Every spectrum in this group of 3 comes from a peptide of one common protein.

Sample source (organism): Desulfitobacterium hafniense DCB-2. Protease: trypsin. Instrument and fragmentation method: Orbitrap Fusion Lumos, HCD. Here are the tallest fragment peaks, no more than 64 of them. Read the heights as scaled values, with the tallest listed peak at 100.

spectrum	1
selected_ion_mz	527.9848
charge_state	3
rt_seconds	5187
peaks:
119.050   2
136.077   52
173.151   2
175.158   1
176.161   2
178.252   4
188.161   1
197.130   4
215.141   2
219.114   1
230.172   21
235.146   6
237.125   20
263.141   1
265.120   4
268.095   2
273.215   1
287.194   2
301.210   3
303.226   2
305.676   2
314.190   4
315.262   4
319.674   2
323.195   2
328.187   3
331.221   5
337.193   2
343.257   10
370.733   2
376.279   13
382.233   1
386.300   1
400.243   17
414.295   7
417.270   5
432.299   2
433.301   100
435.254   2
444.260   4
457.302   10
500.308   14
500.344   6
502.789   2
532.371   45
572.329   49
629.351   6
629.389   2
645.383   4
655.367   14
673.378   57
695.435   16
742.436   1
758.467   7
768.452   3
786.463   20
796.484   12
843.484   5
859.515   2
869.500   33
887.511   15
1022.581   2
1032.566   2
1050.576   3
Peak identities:
136.077	immonium Y
197.130	internal-TI-H2O
215.141	internal-TI
230.172	whole tag
235.146	internal-YV-CO
237.125	internal-TY-CO
263.141	internal-YV
265.120	internal-TY
315.262	a1
343.257	b1
376.279	y1
433.301	y2
457.302	b2
532.371	y3
572.329	b3
645.383	a4
655.367	b4-H2O
673.378	b4
695.435	y4
758.467	a5
768.452	b5-H2O
786.463	b5
796.484	y5
859.515	a6
869.500	b6-H2O
887.511	b6
1022.581	a7
1032.566	b7-H2O
1050.576	b7
Peptide call: (tmt)-INDTITYVGK(tmt) (0.99)

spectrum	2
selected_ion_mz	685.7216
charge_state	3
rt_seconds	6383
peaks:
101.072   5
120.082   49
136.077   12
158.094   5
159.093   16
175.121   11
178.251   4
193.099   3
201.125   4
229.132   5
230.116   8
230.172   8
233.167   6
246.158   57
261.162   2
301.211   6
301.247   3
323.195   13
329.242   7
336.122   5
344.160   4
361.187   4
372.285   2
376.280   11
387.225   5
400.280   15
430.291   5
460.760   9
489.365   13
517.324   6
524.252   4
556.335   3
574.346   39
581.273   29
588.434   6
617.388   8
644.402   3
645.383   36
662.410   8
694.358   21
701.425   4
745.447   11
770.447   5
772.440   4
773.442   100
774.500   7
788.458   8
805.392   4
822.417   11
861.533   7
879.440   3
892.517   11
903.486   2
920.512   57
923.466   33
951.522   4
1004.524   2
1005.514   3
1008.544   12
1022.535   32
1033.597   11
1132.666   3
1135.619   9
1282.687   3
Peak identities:
120.082	immonium F
136.077	immonium Y
159.093	immonium W
230.172	whole tag
301.211	b1
372.285	a2
376.280	y1
400.280	b2
489.365	y2
588.434	y3
644.402	b4
701.425	b5
770.447	b6-H2O
774.500	y5
788.458	b6
861.533	y6
951.522	b7
1008.544	b8
Peptide call: (tmt)-AVPFGSYGWSGEVIK(tmt) (0.99)
Probable co-eluting peptide: (tmt)-VTSGAQFIVTQLGYDAR [z=3] - y1 175.121, y2 246.158, y3 361.187, b2 430.291, b3 517.324, y4 524.252, b4 574.346, y5 581.273, b5 645.383, y6 694.358, b6 773.442, y7 822.417, b7 920.512, y8 923.466, y9 1022.535, b8 1033.597, b9 1132.666, y10 1135.619, y11 1282.687

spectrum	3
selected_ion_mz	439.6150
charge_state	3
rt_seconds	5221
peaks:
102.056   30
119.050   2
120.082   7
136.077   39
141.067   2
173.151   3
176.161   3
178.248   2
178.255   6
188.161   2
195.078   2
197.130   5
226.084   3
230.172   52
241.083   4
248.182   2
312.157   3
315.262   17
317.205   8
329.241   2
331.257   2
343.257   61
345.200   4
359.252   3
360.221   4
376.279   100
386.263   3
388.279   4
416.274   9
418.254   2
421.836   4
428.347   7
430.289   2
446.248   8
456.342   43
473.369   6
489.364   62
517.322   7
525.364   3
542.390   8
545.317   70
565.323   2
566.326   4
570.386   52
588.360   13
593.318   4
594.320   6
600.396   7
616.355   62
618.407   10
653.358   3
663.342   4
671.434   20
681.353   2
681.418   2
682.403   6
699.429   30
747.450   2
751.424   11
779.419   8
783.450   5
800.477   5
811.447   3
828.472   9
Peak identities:
102.056	immonium E
230.172	whole tag
315.262	a1
343.257	b1
359.252	y1-NH3
376.279	y1
428.347	a2
456.342	b2
489.364	y2
542.390	a3
570.386	b3
600.396	y3-H2O
618.407	y3
671.434	a4
681.418	b4-H2O
682.403	b4-NH3
699.429	b4
747.450	y4
800.477	a5
811.447	b5-NH3
828.472	b5
Peptide call: (tmt)-LLNEELK(tmt) (0.99)

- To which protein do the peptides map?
  Beta-lactamase domain protein (Dhaf_1187, B8G130).

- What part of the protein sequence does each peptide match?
  INDTITYVGK (5-14), AVPFGSYGWSGEVIK (338-352), LLNEELK (353-359).

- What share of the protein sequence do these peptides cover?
  In residues: 32 of 396, or 8%.